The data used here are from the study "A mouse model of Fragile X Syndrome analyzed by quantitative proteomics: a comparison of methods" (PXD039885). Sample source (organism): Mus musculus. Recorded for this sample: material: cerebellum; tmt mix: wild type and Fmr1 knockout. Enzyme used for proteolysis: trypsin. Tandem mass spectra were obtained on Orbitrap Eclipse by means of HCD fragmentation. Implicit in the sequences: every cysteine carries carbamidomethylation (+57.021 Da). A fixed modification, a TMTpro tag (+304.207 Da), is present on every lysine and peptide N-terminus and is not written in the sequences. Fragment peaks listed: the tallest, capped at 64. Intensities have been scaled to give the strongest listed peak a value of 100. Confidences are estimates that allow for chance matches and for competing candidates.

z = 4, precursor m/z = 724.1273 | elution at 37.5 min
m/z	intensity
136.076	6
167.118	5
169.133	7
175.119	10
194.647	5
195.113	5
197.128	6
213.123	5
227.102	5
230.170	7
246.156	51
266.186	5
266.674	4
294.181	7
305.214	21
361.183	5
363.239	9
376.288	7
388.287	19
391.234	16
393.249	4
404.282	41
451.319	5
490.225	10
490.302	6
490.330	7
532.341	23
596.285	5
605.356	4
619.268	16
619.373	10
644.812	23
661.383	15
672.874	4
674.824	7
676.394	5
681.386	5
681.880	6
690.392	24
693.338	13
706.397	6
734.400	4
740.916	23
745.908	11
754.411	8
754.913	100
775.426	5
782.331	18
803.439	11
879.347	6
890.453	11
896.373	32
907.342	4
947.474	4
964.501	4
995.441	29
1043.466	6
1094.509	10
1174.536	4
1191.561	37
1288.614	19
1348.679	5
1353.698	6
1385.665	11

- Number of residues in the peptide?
  Number of residues: 20.

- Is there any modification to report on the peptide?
  Negative.

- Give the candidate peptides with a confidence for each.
  VQENDGKEPPPVVNYEEDAR
Est. probability: 0.99

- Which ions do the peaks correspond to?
  136.076 imm. Y
167.118 internal PP-CO
169.133 internal PV-CO
175.119 y1
195.113 internal PP
197.128 internal PV
227.102 internal EP
246.156 y2
294.181 internal PPV
305.214 tag ion
361.183 y3
376.288 a1
391.234 internal PPPV
393.249 internal PPVV
404.282 b1
490.225 y4
490.302 internal PPPVV
490.330 internal GK
532.341 b2
596.285 y10^2+
605.356 internal DGK
619.268 y5
619.373 internal GKE
644.812 y11^2+
661.383 b3
681.386 b7-H2O^2+
681.880 b7-NH3^2+
690.392 b7^2+
693.338 y12^2+
734.400 internal DGKE
745.908 b8-H2O^2+
754.913 b8^2+
775.426 b4
782.331 y6
803.439 b9^2+
879.347 y7-NH3
890.453 b5
896.373 y7
947.474 b6
995.441 y8
1094.509 y9
1174.536 y10-NH3
1191.561 y10
1288.614 y11
1385.665 y12

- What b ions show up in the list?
  b1, b2, b3, b4, b5, b6, b7, b8 and b9.